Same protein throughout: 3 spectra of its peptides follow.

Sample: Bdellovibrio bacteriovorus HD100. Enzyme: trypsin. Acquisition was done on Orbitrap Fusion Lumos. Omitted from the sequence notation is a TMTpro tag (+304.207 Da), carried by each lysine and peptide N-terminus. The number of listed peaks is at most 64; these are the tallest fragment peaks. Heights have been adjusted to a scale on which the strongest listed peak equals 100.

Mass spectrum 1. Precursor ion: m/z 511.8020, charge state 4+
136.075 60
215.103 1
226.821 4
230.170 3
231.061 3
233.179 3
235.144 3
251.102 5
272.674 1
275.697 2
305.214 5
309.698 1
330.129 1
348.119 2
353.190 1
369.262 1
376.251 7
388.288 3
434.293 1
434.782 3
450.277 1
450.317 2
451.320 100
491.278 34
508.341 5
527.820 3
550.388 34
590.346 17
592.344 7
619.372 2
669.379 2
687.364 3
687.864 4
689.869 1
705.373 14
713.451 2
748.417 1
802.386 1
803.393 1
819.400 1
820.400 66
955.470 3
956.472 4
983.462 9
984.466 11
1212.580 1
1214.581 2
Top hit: KMWEPGAQGK
Probability correct: 99%
Other possibilities: nothing close
Peaks accounted for:
136.075 60 none
215.103 1 none
226.821 4 none
230.170 3 none
231.061 3 none
233.179 3 none
235.144 3 none
251.102 5 none
272.674 1 none
275.697 2 none
305.214 5 tag ion
309.698 1 none
330.129 1 none
348.119 2 none
353.190 1 none
369.262 1 b1++
376.251 7 none
388.288 3 none
434.293 1 y1-NH3+
434.782 3 b2++
450.277 1 none
450.317 2 none
451.320 100 y1+
491.278 34 none
508.341 5 y2+
527.820 3 b3++
550.388 34 none
590.346 17 none
592.344 7 b4++
619.372 2 y3-NH3+
669.379 2 b6++
687.364 3 none
687.864 4 none
689.869 1 none
705.373 14 none
713.451 2 none
748.417 1 none
802.386 1 none
803.393 1 none
819.400 1 none
820.400 66 none
955.470 3 none
956.472 4 none
983.462 9 none
984.466 11 none
1212.580 1 none
1214.581 2 none
Apparently also in the isolation window: ADVDDYVK (3+), giving 491.278 is b2+; 550.388 is y2+; 590.346 is b3+; 705.373 is b4+; 713.451 is y3+; 820.400 is b5+; 983.462 is b6+

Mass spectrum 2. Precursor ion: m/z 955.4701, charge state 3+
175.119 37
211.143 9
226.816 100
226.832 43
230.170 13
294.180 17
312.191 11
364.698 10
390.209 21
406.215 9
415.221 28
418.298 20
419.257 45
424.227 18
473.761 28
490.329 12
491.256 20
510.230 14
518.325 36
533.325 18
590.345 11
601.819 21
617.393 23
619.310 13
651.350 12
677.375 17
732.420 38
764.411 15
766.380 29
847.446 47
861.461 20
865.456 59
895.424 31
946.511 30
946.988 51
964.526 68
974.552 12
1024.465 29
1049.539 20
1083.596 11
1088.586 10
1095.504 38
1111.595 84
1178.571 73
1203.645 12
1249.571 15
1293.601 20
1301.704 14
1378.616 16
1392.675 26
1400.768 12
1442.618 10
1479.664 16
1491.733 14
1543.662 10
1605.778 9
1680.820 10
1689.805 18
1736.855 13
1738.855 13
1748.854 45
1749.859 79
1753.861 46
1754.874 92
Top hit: IDGSSTVFPITEAM(ox)AEEFQTSQR
Probability correct: 99%
Other possibilities: nothing close
Peaks accounted for:
175.119 37 y1+
211.143 9 none
226.816 100 none
226.832 43 none
230.170 13 none
294.180 17 internal PIT-H2O
312.191 11 internal PIT
364.698 10 none
390.209 21 y3+
406.215 9 none
415.221 28 none
418.298 20 b1+
419.257 45 none
424.227 18 none
473.761 28 none
490.329 12 none
491.256 20 y4+
510.230 14 none
518.325 36 none
533.325 18 b2+
590.345 11 b3+
601.819 21 none
617.393 23 none
619.310 13 y5+
651.350 12 none
677.375 17 b4+
732.420 38 none
764.411 15 b5+
766.380 29 y6+
847.446 47 b6-H2O+
861.461 20 none
865.456 59 b6+
895.424 31 y7+
946.511 30 b7-H2O+
946.988 51 none
964.526 68 b7+
974.552 12 none
1024.465 29 y8+
1049.539 20 none
1083.596 11 a8+
1088.586 10 none
1095.504 38 y9+
1111.595 84 b8+
1178.571 73 none
1203.645 12 none
1249.571 15 y11-CH4SO+
1293.601 20 none
1301.704 14 none
1378.616 16 y12-CH4SO+
1392.675 26 none
1400.768 12 none
1442.618 10 y12+
1479.664 16 y13-CH4SO+
1491.733 14 none
1543.662 10 y13+
1605.778 9 none
1680.820 10 none
1689.805 18 y15-CH4SO+
1736.855 13 none
1738.855 13 none
1748.854 45 none
1749.859 79 none
1753.861 46 none
1754.874 92 none
Apparently also in the isolation window: NVVDELNNVVYGDR (2+), giving 510.230 is y4+; 518.325 is b2+; 617.393 is b3+; 732.420 is b4+; 861.461 is b5+; 1049.539 is y9+; 1088.586 is b7+; 1178.571 is y10+; 1293.601 is y11+; 1301.704 is b9+; 1392.675 is y12+; 1400.768 is b10+; 1491.733 is y13+

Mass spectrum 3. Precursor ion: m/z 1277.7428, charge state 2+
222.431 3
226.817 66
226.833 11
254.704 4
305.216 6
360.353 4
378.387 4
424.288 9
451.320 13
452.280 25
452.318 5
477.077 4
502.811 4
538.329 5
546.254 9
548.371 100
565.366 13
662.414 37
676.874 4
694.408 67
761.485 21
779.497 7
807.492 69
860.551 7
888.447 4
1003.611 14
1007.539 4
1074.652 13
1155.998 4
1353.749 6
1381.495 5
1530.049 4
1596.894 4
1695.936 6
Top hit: FLELPVAYDATAVVVNPK
Probability correct: 99%
Other possibilities: nothing close
Peaks accounted for:
222.431 3 none
226.817 66 none
226.833 11 none
254.704 4 none
305.216 6 tag ion
360.353 4 none
378.387 4 none
424.288 9 a1+
451.320 13 y1+
452.280 25 b1+
452.318 5 none
477.077 4 none
502.811 4 none
538.329 5 none
546.254 9 internal PVAYD
548.371 100 y2+
565.366 13 b2+
662.414 37 y3+
676.874 4 none
694.408 67 b3+
761.485 21 y4+
779.497 7 a4+
807.492 69 b4+
860.551 7 y5+
888.447 4 none
1003.611 14 b6+
1007.539 4 none
1074.652 13 b7+
1155.998 4 none
1353.749 6 none
1381.495 5 none
1530.049 4 none
1596.894 4 none
1695.936 6 none

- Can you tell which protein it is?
  Phosphate-binding protein (pstS, Q6MMH3).

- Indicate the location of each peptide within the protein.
  IDGSSTVFPITEAMAEEFQTSQR (27-49), FLELPVAYDATAVVVNPK (97-114), KMWEPGAQGK (128-137).

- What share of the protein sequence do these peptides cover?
  51 of its 333 residues (15%).